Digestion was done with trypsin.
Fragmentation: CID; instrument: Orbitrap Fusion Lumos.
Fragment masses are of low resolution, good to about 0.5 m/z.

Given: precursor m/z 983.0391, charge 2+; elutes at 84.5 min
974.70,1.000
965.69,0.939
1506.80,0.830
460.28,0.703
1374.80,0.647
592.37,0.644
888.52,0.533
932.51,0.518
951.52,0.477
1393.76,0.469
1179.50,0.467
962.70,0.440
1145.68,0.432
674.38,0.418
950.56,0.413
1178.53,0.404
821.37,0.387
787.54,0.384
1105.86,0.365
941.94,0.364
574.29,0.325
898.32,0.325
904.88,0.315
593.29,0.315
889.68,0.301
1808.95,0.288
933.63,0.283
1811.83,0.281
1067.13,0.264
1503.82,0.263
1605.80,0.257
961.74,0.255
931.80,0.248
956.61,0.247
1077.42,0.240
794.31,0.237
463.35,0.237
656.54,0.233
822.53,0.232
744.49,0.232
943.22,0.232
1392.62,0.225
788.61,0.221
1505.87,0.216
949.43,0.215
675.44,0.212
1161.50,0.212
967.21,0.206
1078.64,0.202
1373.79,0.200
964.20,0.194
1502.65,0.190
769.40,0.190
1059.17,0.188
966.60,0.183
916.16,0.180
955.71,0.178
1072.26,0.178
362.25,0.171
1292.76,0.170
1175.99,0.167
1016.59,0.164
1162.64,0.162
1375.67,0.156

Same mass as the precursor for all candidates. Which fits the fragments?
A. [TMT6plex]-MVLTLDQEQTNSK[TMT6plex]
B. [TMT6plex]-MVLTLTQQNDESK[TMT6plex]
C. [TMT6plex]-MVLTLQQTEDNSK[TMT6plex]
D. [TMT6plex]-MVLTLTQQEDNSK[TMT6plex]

B, [TMT6plex]-MVLTLTQQNDESK[TMT6plex].

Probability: 0.99
Annotation:
  463.35 y2+ +SK[TMT6plex]
  592.37 y3+ +E
  821.37 y5+ +ND
  949.43 y6+ +Q
  1077.42 y7+ +Q
  1178.53 y8+ +T
  1392.62 y10+ +TL
  1505.87 y11+ +L
  460.28 b2+ +[TMT6plex]-MV
  674.38 b4+ +LT
  787.54 b5+ +L
  888.52 b6+ +T
  1016.59 b7+ +Q
  1373.79 b10+ +QND
  1502.65 b11+ +E
  574.29 y3-H2O+
  1161.50 y8-NH3+
  744.49 y11-H2O++
  769.40 b5-H2O+
  593.29 y3+ M+1
  675.44 b4+ M+1
  788.61 b5+ M+1
  822.53 y5+ M+1
  889.68 b6+ M+1
  1162.64 y8-NH3+ M+1